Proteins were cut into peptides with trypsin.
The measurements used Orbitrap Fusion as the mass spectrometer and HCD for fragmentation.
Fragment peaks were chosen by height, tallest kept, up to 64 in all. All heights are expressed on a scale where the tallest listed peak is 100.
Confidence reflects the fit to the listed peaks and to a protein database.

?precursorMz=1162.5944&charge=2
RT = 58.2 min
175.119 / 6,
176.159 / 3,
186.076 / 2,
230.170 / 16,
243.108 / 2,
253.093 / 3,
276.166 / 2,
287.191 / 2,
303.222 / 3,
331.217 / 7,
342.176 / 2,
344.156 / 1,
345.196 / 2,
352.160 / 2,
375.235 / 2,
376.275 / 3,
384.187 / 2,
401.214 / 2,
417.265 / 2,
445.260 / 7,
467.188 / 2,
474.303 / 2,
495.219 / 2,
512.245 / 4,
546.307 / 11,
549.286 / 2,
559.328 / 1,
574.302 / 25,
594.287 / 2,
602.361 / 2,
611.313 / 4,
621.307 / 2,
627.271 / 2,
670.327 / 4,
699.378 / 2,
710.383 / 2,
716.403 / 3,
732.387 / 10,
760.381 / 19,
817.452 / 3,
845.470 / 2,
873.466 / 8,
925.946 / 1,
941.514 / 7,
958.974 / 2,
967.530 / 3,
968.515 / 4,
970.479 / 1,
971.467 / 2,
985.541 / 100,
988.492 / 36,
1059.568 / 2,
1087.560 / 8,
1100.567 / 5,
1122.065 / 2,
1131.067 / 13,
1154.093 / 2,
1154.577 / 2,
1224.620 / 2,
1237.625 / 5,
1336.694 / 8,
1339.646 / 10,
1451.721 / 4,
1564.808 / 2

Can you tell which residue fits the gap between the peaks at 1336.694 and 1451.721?
It works out to 115.027, which fits aspartate (D) (residue mass 115.027).

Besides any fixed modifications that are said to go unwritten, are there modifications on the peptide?
Yes, namely a TMT 6/10/11-plex tag on the N-terminus.

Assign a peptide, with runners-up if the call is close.
[+229.1629]-TNEWIDVHDPATNQVVTR
Assignment confidence: 0.99

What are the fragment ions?
175.119 (y1) | 230.170 (cleaved tag) | 243.108 (int NQ) | 253.093 (int HD) | 276.166 (y2) | 303.222 (a1) | 331.217 (b1) | 342.176 (int NQV) | 344.156 (int TNQ) | 352.160 (int DVH) | 375.235 (y3) | 384.187 (int PATN) | 417.265 (a2) | 445.260 (b2) | 467.188 (int DVHD) | 474.303 (y4) | 512.245 (int PATNQ) | 546.307 (a3) | 574.302 (b3) | 602.361 (y5) | 611.313 (int PATNQV) | 670.327 (b9++) | 699.378 (y6-NH3) | 716.403 (y6) | 732.387 (a4) | 760.381 (b4) | 817.452 (y7) | 845.470 (a5) | 873.466 (b5) | 925.946 (b14++) | 967.530 (y9-H2O) | 968.515 (y9-NH3) | 970.479 (b6-H2O) | 971.467 (b6-NH3) | 985.541 (y9) | 988.492 (b6) | 1059.568 (a7) | 1087.560 (b7) | 1100.567 (y10) | 1224.620 (b8) | 1237.625 (y11) | 1336.694 (y12) | 1339.646 (b9) | 1451.721 (y13) | 1564.808 (y14)

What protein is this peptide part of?
Probable methylmalonate-semialdehyde/malonate-semialdehyde dehydrogenase [acylating], mitochondrial (CG17896, Q7KW39), residues 39 to 56; number of other genes with the same peptide: 1.